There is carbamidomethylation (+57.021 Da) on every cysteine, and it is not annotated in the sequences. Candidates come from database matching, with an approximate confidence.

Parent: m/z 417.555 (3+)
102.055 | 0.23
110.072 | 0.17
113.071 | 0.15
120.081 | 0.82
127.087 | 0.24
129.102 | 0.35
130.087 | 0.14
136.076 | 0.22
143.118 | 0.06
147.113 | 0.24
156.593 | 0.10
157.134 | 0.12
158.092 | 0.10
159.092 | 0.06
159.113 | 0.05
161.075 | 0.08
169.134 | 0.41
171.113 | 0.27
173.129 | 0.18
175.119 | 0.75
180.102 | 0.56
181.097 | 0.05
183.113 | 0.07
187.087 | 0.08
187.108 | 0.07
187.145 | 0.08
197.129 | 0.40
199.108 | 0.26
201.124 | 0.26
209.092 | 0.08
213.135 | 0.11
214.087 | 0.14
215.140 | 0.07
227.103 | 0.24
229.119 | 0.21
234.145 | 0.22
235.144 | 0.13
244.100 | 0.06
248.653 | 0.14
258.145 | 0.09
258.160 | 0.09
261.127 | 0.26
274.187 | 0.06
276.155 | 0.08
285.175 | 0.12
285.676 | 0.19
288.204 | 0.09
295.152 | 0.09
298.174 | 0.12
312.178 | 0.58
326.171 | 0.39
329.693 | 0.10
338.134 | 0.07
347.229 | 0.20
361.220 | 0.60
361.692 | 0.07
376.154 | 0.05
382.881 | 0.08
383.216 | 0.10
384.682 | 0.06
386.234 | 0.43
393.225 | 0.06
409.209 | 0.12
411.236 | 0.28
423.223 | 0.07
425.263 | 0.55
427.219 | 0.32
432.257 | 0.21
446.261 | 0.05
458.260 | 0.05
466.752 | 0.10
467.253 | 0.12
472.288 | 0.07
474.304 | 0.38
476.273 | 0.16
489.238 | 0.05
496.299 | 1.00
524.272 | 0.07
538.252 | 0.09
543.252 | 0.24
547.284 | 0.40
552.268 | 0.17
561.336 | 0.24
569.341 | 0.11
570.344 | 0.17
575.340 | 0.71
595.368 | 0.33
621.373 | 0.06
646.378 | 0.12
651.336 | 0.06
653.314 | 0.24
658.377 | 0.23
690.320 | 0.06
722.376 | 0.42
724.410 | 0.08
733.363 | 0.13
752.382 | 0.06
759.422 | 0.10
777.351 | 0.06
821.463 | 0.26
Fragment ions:
m/z 175.119: y1 +R
m/z 274.187: y2 +V
m/z 361.220: y3 +S
m/z 474.304: y4 +L
m/z 561.336: y5 +S
m/z 543.252: b5
m/z 690.320: b6 +F
m/z 777.351: b7 +S
m/z 489.238: b9++ +LS
m/z 158.092: y1-NH3
m/z 113.071: b2-H2O++
m/z 120.081: immonium F
Matches:
- KNQGDFSLSVR (near certain, 99%)
Formula: C53H87N17O18; Matched intensity: 18%; Cleavages seen: 6 of 10; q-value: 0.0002; Source protein: Tyrosine-protein phosphatase non-receptor type 6 (Ptpn6, P29351); Residues: 34-44; Observed mass: 1249.643 Da

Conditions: The sample material stems from Mus musculus. Recorded for this sample: strain: T. gondii ME49 expressing GFP and luciferase; material: bone marrow-derived dendritic cells; treatment: Toxoplasma gondii infection; time: 2 h post-infection. Cleaved with trypsin. The peptide ions were fragmented by HCD; the mass spectrometer was Q Exactive HF.